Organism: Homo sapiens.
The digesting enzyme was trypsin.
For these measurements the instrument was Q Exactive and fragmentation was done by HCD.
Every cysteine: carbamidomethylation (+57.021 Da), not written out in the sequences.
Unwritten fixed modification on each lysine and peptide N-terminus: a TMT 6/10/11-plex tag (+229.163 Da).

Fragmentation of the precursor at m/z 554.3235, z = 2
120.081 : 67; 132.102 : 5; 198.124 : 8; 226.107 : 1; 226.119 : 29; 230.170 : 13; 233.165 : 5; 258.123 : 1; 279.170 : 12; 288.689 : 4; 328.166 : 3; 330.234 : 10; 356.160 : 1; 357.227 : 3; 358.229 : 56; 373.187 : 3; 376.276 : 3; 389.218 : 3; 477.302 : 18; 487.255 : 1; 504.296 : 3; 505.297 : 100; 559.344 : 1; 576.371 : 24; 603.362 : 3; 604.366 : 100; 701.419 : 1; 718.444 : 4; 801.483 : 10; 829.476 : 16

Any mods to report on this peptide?
Modifications to report: none.

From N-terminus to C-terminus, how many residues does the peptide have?
7 residues in total.

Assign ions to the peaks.
132.102 → y1
279.170 → y2
358.229 → b1
505.297 → b2
604.366 → b3
701.419 → b4
829.476 → b5
389.218 → y3-18
487.255 → y4-17
330.234 → a1
477.302 → a2
576.371 → a3
801.483 → a5
198.124 → PQ-28 internal
226.119 → PQ internal
373.187 → PQF internal
120.081 → Imm-F
230.170 → whole tag

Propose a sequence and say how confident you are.
1) QFVPQFI	99%

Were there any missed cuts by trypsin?
Missed cleavages: none.

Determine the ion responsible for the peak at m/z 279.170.
The peak at m/z 279.170 is assigned to y2, which represents the last 2 residues (FI), charge 1+.

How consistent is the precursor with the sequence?
The m/z calculates to 554.3236, so the error is -0.2 ppm.

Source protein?
Collagen alpha-2(VI) chain (COL6A2, P12110), residues 72 to 78.